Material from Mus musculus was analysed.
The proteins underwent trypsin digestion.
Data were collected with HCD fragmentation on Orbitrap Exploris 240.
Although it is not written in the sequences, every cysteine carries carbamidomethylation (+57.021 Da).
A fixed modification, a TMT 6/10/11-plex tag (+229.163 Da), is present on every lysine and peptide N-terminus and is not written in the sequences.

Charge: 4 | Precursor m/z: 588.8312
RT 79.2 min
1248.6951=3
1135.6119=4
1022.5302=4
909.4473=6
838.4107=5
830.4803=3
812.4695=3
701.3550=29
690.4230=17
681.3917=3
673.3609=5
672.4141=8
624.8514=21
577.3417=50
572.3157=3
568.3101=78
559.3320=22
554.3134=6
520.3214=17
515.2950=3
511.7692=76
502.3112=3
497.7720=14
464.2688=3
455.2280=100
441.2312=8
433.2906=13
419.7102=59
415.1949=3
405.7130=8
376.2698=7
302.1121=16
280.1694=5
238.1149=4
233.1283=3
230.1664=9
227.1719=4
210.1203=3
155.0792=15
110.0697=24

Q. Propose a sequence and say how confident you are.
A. VGEGEHAILLLPGM[Oxidation]LGSGK, firm, 98%

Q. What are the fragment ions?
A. y1 (376.2698), y2 (433.2906), y3 (520.3214), y4 (577.3417), y5 (690.4230), b3 (515.2950), b4 (572.3157), b5 (701.3550), b6 (838.4107), b6++ (419.7102), b7 (909.4473), b7++ (455.2280), b8 (1022.5302), b8++ (511.7692), b9 (1135.6119), b9++ (568.3101), b10 (1248.6951), b10++ (624.8514), b11++ (681.3917), y3-H2O (502.3112), y4-H2O (559.3320), y4-H2O++ (280.1694), y5-H2O (672.4141), y7-CH4SO (830.4803), a5 (673.3609), internal PG (155.0792), internal IL (227.1719), internal PGM[Oxidation] (302.1121), internal LPGM[Oxidation] (415.1949), immonium H (110.0697), tag ion (230.1664)

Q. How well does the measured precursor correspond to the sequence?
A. A theoretical m/z of 588.8395 puts the error at -14.1 ppm.